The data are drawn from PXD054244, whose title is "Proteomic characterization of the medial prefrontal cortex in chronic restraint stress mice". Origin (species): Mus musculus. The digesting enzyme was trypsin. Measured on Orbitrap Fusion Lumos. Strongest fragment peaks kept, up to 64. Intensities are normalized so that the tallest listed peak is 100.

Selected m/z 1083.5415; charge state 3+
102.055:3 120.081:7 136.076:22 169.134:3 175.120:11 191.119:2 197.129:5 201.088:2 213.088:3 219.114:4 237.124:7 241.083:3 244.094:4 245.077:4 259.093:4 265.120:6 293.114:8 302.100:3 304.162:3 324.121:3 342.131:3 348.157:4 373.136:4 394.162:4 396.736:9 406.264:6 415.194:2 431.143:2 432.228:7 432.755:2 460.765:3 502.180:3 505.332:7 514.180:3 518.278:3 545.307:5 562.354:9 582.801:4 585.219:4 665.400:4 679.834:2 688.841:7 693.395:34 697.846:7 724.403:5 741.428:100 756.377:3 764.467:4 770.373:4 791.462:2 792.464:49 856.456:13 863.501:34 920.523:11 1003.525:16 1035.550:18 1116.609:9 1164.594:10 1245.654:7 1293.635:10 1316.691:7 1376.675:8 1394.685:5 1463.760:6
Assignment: [+304.2071]-TVGMVAGDEETYEVFAELFDPVIQER 99%
Modified residues: a TMTpro tag on the N-terminus
Molecular formula: C139[13C]7H223N31[15N]2O48S
Theoretical neutral mass: 3247.5920 Da
Precursor error: +3.3 ppm
Cleavages seen: 21 of 25
From protein: Creatine kinase U-type, mitochondrial (Ckmt1, P30275)
Protein's organism: Mus musculus
Neutral mass: 3247.603 Da
Stretches of unproven order: Y12-V14, P21-V22, I23-Q24
Assignments: 102.055 imm. E | 120.081 imm. F | 136.076 imm. Y | 169.134 internal PV-CO | 175.120 y1 | 191.119 internal FA-CO | 197.129 internal PV | 201.088 internal AE | 213.088 internal DP | 219.114 internal FA | 237.124 internal TY-CO | 241.083 internal EE-H2O | 244.094 internal AGD | 245.077 internal DE | 259.093 internal EE | 265.120 internal TY | 293.114 internal YE | 302.100 internal GDE | 304.162 y2 | 348.157 internal FAE | 373.136 internal AGDE | 394.162 internal ETY | 406.264 b1 | 415.194 y3-NH3 | 431.143 internal GDEE | 505.332 b2 | 545.307 y4 | 562.354 b3 | 665.400 a4 | 693.395 b4 | 724.403 y6-NH3 | 741.428 y6 | 764.467 a5 | 792.464 b5 | 856.456 y7 | 863.501 b6 | 920.523 b7 | 1003.525 y8 | 1035.550 b8 | 1116.609 y9 | 1164.594 b9 | 1245.654 y10 | 1293.635 b10 | 1316.691 y11 | 1376.675 b11-H2O | 1394.685 b11 | 1463.760 y12